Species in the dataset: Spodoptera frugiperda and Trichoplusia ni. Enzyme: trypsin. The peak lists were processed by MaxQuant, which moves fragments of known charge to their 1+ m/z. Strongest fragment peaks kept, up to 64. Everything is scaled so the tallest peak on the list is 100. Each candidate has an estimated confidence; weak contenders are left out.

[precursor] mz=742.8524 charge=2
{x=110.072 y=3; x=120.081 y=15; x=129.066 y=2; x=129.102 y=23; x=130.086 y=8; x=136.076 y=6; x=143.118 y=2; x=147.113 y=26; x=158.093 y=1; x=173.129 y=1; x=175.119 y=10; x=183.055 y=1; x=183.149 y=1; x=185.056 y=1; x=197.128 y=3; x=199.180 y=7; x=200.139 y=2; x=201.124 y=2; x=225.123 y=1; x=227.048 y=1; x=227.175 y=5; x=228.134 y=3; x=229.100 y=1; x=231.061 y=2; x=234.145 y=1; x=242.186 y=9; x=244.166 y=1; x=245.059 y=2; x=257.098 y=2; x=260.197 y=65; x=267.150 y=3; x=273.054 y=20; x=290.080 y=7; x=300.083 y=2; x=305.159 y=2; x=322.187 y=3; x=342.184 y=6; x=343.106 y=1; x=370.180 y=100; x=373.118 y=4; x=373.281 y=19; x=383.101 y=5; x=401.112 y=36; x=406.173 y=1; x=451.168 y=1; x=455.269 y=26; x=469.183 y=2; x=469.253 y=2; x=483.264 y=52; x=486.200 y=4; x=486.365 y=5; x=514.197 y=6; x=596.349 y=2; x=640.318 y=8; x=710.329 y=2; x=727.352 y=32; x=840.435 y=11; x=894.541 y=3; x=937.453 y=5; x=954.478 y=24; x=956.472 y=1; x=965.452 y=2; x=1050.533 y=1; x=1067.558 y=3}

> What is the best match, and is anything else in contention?
C[Carbamidomethyl]EQINISGNFFR
Certainty: secure, 99%
Competing matches: n/a

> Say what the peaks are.
- 175.119: y1
- 322.187: y2
- 469.253: y3
- 640.318: y5
- 727.352: y6
- 840.435: y7
- 954.478: y8
- 1067.558: y9
- 290.080: b2
- 158.093: y1-NH3
- 305.159: y2-NH3
- 710.329: y6-NH3
- 937.453: y8-NH3
- 1050.533: y9-NH3
- 401.112: b3-NH3
- 514.197: b4-NH3
- 406.173: internal-SGNF
- 120.081: imm F

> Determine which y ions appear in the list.
y1, y2, y3, y5, y6, y7, y8 and y9.

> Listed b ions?
b2.

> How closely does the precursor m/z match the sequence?
The error is +1.6 ppm, given a calculated m/z of 742.8512.